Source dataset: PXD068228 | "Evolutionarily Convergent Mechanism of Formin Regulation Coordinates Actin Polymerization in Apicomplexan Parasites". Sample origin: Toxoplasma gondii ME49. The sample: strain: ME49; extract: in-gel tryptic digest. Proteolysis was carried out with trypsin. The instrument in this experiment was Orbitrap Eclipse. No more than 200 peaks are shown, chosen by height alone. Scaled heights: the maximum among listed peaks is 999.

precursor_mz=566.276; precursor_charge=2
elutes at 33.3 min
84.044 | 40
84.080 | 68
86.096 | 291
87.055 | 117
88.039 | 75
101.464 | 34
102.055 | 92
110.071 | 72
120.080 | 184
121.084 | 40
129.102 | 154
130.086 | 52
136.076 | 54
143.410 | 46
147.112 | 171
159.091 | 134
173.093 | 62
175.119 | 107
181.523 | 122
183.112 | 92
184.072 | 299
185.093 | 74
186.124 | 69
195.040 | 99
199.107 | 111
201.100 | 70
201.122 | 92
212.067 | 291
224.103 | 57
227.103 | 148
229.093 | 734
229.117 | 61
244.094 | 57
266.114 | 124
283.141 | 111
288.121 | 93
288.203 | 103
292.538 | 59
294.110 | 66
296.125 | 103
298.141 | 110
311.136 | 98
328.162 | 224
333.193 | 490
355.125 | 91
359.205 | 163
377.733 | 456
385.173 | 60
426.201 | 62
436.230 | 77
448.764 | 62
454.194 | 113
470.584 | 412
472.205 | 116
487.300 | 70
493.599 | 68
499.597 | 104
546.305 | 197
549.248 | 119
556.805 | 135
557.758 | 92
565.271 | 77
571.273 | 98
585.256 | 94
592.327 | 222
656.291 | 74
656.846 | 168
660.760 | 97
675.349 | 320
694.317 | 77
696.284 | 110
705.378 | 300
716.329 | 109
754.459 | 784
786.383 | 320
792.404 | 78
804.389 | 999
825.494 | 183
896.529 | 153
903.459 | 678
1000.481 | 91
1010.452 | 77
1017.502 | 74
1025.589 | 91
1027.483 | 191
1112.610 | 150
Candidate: NNVEENVWK, firm, 99%
Theoretical neutral mass: 1130.5356 Da
Explained intensity: 41%
Backbone bonds with an ion: 7 of 8
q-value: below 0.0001
Protein: Transmembrane protein (TGME49_226580, S8G616)
Taxon: Toxoplasma gondii
Precursor neutral mass: 1130.537 Da
What each peak is: y1 = 147.112; y2 = 333.193; y4 = 546.305; y5 = 675.349; y6 = 804.389; y7 = 903.459; y8 = 1017.502; b2 = 229.093; b3 = 328.162; y1-H2O = 129.102; y1-NH3 = 130.086; y6-H2O = 786.383; y8-NH3 = 1000.481; b2-NH3 = 212.067; b3-NH3 = 311.136; a1 = 87.055; a2 = 201.100; precursor-NH3++ = 557.758; int NVEE = 472.205; imm E-H2O = 84.044; imm K-NH3 = 84.080; imm E = 102.055; imm W = 159.091